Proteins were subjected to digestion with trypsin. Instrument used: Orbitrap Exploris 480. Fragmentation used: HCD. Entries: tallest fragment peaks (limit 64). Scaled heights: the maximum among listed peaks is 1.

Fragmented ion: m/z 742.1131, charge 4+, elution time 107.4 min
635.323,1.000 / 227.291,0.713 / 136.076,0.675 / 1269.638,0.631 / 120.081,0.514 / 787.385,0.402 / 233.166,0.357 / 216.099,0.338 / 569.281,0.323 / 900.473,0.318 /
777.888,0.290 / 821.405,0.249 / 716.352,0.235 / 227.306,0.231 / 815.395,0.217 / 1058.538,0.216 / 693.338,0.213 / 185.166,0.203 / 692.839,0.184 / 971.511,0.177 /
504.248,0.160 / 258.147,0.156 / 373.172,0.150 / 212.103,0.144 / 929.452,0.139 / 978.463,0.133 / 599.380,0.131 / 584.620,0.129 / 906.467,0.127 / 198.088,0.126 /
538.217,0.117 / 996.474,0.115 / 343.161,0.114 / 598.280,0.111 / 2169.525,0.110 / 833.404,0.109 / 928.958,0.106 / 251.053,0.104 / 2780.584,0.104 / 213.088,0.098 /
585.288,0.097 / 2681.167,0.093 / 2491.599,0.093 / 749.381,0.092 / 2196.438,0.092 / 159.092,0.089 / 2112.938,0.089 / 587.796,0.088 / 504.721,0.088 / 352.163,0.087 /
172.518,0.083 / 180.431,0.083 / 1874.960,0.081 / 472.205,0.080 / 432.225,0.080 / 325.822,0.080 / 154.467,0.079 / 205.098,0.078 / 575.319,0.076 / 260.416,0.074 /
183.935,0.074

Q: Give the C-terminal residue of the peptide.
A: R, that is, arginine.

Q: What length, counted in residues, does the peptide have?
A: Number of residues: 26.

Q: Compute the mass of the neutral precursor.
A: The expression (m/z − 1.00728) × 4 evaluates to 2964.423 Da.

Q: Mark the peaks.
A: y3 (432.23), y4 (569.28), y5 (716.35), y6 (787.39), y7 (900.47), y8 (971.51), y9 (1058.54), y11 (1269.64), y11++ (635.32), y12++ (692.84), y13++ (749.38), y14++ (777.89), y15++ (821.41), y17++ (928.96), b4 (504.25), b7 (833.40), b8 (996.47), b7-H2O (815.40), b8-H2O (978.46), a2 (233.17), int(SQ-H2O) (198.09), int(PN) (212.10), int(DP) (213.09), int(SQ) (216.10), int(SGL) (258.15), int(QDV) (343.16), int(SGLD) (373.17), int(QDVE) (472.21), immonium F (120.08), immonium Y (136.08), y12++ isotope (693.34), y17++ isotope (929.45)

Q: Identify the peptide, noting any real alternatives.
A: FIQDVETYLSQSGLDPNSALAFHQER 0.99